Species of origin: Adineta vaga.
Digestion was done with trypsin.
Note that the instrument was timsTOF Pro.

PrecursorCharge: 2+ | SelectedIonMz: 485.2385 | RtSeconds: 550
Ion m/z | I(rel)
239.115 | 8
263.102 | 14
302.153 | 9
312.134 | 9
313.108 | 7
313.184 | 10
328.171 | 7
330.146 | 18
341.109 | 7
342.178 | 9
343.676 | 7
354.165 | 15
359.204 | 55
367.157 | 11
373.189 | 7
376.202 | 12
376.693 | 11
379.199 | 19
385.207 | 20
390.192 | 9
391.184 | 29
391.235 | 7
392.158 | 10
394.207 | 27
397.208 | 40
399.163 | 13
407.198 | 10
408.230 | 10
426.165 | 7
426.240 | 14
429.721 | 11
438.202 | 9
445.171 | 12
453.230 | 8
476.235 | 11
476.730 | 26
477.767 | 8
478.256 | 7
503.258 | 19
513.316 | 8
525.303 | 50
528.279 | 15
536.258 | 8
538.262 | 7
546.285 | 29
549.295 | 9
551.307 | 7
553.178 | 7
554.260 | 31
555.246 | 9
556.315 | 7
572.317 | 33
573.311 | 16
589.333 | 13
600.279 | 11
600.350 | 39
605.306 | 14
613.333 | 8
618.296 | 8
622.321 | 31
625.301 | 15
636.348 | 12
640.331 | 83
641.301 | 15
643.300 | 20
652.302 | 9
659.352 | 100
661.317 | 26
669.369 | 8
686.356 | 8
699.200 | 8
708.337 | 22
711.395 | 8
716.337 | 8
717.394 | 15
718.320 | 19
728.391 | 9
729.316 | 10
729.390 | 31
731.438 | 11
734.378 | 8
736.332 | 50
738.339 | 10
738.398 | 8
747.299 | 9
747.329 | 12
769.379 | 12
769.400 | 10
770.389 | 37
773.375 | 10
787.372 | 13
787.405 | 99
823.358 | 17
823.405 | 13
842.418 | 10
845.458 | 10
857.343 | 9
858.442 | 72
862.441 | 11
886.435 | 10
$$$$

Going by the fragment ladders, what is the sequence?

The precursor's neutral mass is 968.462 Da, given m/z 485.2385 and charge 2+.

Series: y; read from: C-terminus; start: water plus a proton (19.018):
y 397.208: +378.190 = a gap, not read here
y 525.303: +128.095 = K
y 640.331: +115.028 = D
y 787.405: +147.074 = F
y 858.442: +71.037 = A
Subtract the last y ion from the whole peptide (MH+): 111.03 = a gap, not read here

From the N-terminus, the b series, with one proton (1.007) as its origin:
b 330.146: +329.139 = a gap, not read here
b 445.171: +115.025 = D
b 736.332: +291.161 = a gap, perhaps K + Y
b 823.358: +87.026 = S
Last b ion to whole peptide (MH+, less water): 128.10 = K

Joining the ladders at b 736.332 and y 397.208: 163.06 = Y

Sequence with mass gaps: <gap 111.03>AFDKYSK.

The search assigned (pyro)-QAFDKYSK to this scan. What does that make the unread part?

(pyro)-Q accounts for the 111.03 gap (calc. 111.032).
Peptide mass: 968.460 Da (calculated).

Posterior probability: 0.99
Interpreted peaks: y3 +YSK = 397.208 | y4 +K = 525.303 | y5 +D = 640.331 | y6 +F = 787.405 | y6++ = 394.207 | y7 +A = 858.442 | y7++ = 429.721 | b3 +(pyro)-QAF = 330.146 | b4 +D = 445.171 | b6 +KY = 736.332 | b7 +S = 823.358 | y3-H2O = 379.199 | y5-H2O = 622.321 | y6-H2O = 769.379 | b3-H2O = 312.134 | b6-H2O = 718.320 | a3 = 302.153 | a6 = 708.337 | prec-H2O++ = 476.235 | prec-NH3++ = 476.730 | internal FDKY = 554.260